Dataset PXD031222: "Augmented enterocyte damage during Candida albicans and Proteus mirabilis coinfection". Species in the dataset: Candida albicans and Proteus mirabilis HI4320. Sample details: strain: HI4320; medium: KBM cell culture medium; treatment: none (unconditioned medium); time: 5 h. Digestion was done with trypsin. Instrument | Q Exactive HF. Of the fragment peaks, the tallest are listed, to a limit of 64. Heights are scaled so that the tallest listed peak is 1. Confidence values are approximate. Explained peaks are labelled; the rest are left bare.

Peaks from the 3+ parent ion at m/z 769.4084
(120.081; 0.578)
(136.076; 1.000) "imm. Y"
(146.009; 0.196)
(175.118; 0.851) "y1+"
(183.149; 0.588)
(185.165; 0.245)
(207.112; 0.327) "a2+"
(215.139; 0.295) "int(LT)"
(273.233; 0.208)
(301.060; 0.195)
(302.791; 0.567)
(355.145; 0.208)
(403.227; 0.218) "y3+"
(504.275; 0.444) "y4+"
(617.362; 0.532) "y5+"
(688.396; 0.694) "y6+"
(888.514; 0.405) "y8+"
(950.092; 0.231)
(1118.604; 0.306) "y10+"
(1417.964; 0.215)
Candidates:
* YASLTEAELPLTESLALTIDR	highly likely, 90%
Elemental formula: C102H168N24O36
Monoisotopic mass: 2305.2053 Da
Mass error: -0.8 ppm
Measured neutral mass: 2305.203 Da
Order taken from the database: Y1-L11, T12-E13, S14-L15, I19-D20